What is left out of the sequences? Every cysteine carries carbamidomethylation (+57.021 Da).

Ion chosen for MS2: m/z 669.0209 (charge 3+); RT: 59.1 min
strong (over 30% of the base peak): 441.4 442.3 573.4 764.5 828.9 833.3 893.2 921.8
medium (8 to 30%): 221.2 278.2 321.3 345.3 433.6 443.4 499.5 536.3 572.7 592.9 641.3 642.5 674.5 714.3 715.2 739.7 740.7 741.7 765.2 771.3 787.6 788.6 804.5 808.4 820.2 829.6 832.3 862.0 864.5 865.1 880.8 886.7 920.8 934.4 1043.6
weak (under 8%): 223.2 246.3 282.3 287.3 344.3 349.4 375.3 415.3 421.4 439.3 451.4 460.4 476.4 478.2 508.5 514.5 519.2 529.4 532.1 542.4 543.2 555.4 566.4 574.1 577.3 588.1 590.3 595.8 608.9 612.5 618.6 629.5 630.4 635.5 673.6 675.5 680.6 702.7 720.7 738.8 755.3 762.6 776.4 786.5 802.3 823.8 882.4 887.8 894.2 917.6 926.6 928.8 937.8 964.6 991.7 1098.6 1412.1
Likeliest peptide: YGGAEVDELGKVLTPTQ[Deamidated]VK
Confidence: 98%
Modified residues: deamidation on Q17 | Monoisotopic mass: 2004.0415 Da | Precursor mass error: -0.3 ppm | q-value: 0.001 | From protein: Phosphatidylethanolamine-binding protein 1 (PEBP1, A0A8D1IYQ4) | Position in protein: 29-47 | Taxon: Sus scrofa | Measured neutral mass: 2004.041 Da | Order not fixed by the main ion series: D7-E8, G10-K11, V18-K19
Identified fragments:
y2 +VK	246.3
y3 +Q[Deamidated]	375.3
y4 +T	476.4
y5 +P	573.4
y5^2	287.3
y6 +T	674.5
y7 +L	787.6
y8 +V	886.7
y10^2 +GK	536.3
y11^2 +L	592.9
y13^2 +DE	715.2
y14^2 +V	764.5
y15^2 +E	828.9
y16^2 +A	864.5
y17^2 +G	893.2
y18^2 +G	921.8
b2 +YG	221.2
b3 +G	278.2
b4 +A	349.4
b5 +E	478.2
b6 +V	577.3
b9 +DEL	934.4
b17^2	880.8
y5-18	555.4
y15-18^2	820.2
a4	321.3
y6 13C	675.5
y7 13C	788.6
y8 13C	887.8

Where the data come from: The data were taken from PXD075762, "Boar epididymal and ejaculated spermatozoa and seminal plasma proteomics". Organism: Sus scrofa domesticus. The sample: strain: Pietrain; material: epididymal spermatozoa; health: mature fertile; fraction: gel band 14; extract: SDS extraction, SDS-PAGE in-gel tryptic digest. The sample was digested using trypsin. How were the spectra acquired? On LTQ Orbitrap Velos, using CID. Low-resolution MS/MS; allow 0.5 m/z on fragment masses.